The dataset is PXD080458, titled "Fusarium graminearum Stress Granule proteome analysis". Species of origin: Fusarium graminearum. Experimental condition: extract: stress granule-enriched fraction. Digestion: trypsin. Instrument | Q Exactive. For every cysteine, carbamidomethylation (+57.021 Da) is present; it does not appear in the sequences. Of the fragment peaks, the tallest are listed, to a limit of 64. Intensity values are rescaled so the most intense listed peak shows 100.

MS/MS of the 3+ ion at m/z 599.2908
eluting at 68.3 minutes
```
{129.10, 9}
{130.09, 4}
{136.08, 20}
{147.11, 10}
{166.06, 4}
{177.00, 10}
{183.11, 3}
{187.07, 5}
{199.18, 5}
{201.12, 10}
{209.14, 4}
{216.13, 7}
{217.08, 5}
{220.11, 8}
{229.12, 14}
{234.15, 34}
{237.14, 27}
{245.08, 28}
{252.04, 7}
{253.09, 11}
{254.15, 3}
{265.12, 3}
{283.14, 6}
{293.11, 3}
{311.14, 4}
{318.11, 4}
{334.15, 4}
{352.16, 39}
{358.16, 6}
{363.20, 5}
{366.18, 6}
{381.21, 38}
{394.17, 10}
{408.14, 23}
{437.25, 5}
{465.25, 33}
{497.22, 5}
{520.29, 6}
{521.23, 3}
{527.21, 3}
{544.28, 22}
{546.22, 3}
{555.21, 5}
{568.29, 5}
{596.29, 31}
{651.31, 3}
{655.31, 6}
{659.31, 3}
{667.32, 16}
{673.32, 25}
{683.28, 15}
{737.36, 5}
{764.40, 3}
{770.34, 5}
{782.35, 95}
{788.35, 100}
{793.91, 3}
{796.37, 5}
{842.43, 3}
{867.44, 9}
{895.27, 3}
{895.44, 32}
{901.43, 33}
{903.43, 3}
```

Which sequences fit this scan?
VHDLMADLIDEYFSK
Conf.: high

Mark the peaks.
147.11 -> y1, 234.15 -> y2, 381.21 -> y3, 544.28 -> y4, 673.32 -> y5, 788.35 -> y6, 901.43 -> y7, 237.14 -> b2, 352.16 -> b3, 465.25 -> b4, 596.29 -> b5, 667.32 -> b6, 782.35 -> b7, 895.44 -> b8, 129.10 -> y1-H2O, 130.09 -> y1-NH3, 216.13 -> y2-H2O, 363.20 -> y3-H2O, 655.31 -> y5-H2O, 770.34 -> y6-H2O, 334.15 -> b3-H2O, 209.14 -> a2, 437.25 -> a4, 867.44 -> a8, 187.07 -> internal AD, 201.12 -> internal DL-CO, 217.08 -> internal DE-CO, 229.12 -> internal DL, 245.08 -> internal DE, 253.09 -> internal HD, 265.12 -> internal EY-CO, 283.14 -> internal YF-CO, 293.11 -> internal EY, 311.14 -> internal YF, 318.11 -> internal MAD, 358.16 -> internal IDE, 366.18 -> internal HDL, 408.14 -> internal DEY, 497.22 -> internal HDLM, 521.23 -> internal IDEY, 527.21 -> internal EYFS, 555.21 -> internal DEYF, 136.08 -> imm. Y

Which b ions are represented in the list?
b2, b3, b4, b5, b6, b7 and b8.

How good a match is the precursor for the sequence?
Expected m/z 599.2906; deviation +0.4 ppm.

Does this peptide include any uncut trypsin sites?
The peptide contains none.